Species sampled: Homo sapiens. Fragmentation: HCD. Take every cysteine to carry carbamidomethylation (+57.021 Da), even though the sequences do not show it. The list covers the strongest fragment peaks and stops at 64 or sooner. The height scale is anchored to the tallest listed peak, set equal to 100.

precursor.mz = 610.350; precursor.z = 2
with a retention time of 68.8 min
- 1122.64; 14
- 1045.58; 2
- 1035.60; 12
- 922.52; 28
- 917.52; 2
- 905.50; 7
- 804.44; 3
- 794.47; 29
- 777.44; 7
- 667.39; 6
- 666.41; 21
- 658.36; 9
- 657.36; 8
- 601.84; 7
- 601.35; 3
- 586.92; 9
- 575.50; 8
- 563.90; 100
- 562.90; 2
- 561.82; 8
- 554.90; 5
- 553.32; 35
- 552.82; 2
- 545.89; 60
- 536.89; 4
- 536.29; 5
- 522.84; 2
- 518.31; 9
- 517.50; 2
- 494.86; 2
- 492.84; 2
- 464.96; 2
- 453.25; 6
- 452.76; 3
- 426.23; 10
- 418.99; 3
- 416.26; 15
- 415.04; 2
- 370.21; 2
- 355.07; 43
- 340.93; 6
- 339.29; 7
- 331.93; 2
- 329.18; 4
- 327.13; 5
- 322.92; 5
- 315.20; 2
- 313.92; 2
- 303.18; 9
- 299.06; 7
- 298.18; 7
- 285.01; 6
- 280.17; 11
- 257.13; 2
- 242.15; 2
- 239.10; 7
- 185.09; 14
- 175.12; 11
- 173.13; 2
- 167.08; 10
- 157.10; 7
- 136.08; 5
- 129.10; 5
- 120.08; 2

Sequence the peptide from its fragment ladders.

In neutral form, the 2+ precursor at m/z 610.350 has a mass of 1218.685 Da.

y series (read from the C-terminus; start 19.018, water plus a proton):
y1 175.12: +156.10 = R
y2 303.18: +128.06 = Q
y3 416.26: +113.08 = L/I
y4 553.32: +137.06 = H
y5 666.41: +113.09 = L/I
y6 794.47: +128.06 = Q
y7 922.52: +128.05 = Q
y8 1035.60: +113.08 = L/I
y9 1122.64: +87.04 = S
Delta (MH+ - last y): 97.05 = P

b series read N-terminus first; origin at a proton (1.007):
b2 185.09: +184.08 = a gap that fits P + S (order open)
b3 298.18: +113.09 = L/I
b4 426.23: +128.05 = Q
b? 804.44: +378.21 = an unassigned stretch
b? 917.52: +113.08 = L/I
b? 1045.58: +128.06 = Q
From the final b ion to the whole peptide (MH+ minus water): 156.10 = R

Calculated mass 1218.683 Da; matched peptide PSLQQLHLQR. The ladders do not distinguish L from I.

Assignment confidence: 0.99
What each peak is: y4 at 553.32, y6 at 794.47, y7 at 922.52, y5 at 666.41, y3 at 416.26, b2 at 185.09, y9 at 1122.64, y8 at 1035.60, y1 at 175.12, b3-H2O at 280.17, b2-H2O at 167.08, b4 at 426.23, y2 at 303.18, y8²⁺ at 518.31, y9²⁺ at 561.82, y7-NH3 at 905.50, y6-NH3 at 777.44, b3 at 298.18, a2 at 157.10, parent-NH3²⁺ at 601.84, y7-NH3²⁺ at 453.25, int. SLQ at 329.18, parent-H2O²⁺ at 601.35, b7 at 804.44, int. LQQ at 370.21, int. QQ at 257.13, int. LQ at 242.15, b8 at 917.52, b9 at 1045.58